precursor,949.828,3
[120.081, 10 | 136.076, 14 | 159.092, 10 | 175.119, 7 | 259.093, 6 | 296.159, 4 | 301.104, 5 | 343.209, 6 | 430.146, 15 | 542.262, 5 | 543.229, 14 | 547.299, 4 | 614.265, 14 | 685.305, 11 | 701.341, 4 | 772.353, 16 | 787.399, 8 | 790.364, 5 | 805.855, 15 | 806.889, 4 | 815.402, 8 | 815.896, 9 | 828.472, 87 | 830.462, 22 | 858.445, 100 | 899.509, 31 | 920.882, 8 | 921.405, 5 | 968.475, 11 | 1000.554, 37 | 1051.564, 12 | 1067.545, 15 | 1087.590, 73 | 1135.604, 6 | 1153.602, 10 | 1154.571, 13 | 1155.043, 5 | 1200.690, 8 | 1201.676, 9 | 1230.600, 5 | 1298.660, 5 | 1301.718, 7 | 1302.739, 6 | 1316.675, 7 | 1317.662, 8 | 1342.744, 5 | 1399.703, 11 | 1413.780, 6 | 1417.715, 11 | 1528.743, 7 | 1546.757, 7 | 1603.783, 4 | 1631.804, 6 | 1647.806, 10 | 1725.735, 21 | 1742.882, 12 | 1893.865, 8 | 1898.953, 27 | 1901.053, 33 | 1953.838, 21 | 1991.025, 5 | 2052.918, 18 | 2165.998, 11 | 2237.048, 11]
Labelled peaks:
175.119 y1 +R
547.299 y4 +SWV
828.472 y7 +PLA
899.509 y8 +A
1000.554 y9 +T
1087.590 y10 +S
1301.718 y12 +TL
787.399 b7
858.445 b8 +A
1153.602 b11 +PPT
1316.675 b12 +Y
1417.715 b13 +T
1546.757 b14 +E
1647.806 b15 +T
1135.604 b11-H2O
1298.660 b12-H2O
1399.703 b13-H2O
1528.743 b14-H2O
815.402 b15-H2O²⁺
815.896 b15-NH3²⁺
1742.882 b16-H2O
296.159 int. PPT
120.081 Imm-F
136.076 Imm-Y
159.092 Imm-W
Best hit: RPLGN[Deamidated]FTAPPTYTETLSTAPLASWVR (0.90)
Mods: deamidation on N5 | Formula: C130H199N33O39 | Calculated monoisotopic mass: 2846.4603 Da | Explained intensity: 54% | Bond coverage: 13 of 25 | Source protein: Synaptopodin (SYNPO, Q8N3V7) | Protein positions: 554-579 | Precursor neutral mass: 2846.462 Da

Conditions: Taxon: Homo sapiens. Sample details: material: laser-microdissected glomeruli (FFPE kidney biopsy). Protein digestion was performed with trypsin.